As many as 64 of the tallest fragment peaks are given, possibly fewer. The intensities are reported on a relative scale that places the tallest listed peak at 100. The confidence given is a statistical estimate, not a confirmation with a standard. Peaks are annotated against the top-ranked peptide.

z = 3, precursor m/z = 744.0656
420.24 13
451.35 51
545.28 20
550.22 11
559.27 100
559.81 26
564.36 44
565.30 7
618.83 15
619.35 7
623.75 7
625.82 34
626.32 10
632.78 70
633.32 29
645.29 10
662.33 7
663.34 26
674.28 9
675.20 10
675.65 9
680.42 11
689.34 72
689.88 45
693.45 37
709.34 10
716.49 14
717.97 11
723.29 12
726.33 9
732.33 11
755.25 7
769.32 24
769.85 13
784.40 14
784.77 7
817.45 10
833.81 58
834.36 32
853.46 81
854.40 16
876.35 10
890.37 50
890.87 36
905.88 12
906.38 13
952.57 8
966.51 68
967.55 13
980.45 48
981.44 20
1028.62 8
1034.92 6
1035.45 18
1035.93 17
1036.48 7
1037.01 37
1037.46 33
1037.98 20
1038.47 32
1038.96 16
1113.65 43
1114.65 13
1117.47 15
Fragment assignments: b1 420.24 | y1 451.35 | b8-H2O^2+ 550.22 | b8^2+ 559.27 | y2 564.36 | y2 iso1 565.30 | b9-H2O^2+ 623.75 | y7^2+ 625.82 | b9^2+ 632.78 | b4-H2O 645.29 | b4 663.34 | b10-H2O^2+ 680.42 | b10^2+ 689.34 | y3 693.45 | b11^2+ 769.32 | y10^2+ 784.40 | b6 817.45 | b12^2+ 833.81 | y4 853.46 | y4 iso1 854.40 | b13^2+ 890.37 | y13^2+ 905.88 | y5 966.51 | y5 iso1 967.55 | b7 980.45 | b7 iso1 981.44 | y6 1113.65 | y6 iso1 1114.65 | b8 1117.47
Call: (tmtpro)-DVGSPGYHFLC(cam)ELK(tmtpro) 99%
PTMs: a TMTpro tag on the N-terminus, carbamidomethylation on C11 and a TMTpro tag on K14 | Chemical formula: C89[13C]14H158N20[15N]4O28S | Precursor mass error: +0.0 ppm | Intensity explained: 63% | From protein: DNA ligase (ligA, A0A291QFV7) | Position in protein: 110-123 | Stretches of unproven order: V2-S4, P5-G6

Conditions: The specimen is from Streptomyces formicae. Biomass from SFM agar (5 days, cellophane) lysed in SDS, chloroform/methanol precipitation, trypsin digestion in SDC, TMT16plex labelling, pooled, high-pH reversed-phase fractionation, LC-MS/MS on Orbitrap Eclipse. enzyme=trypsin. The instrument in this experiment was Orbitrap Eclipse; ions were fragmented by CID. Expect fragment mass errors of up to 0.5 m/z.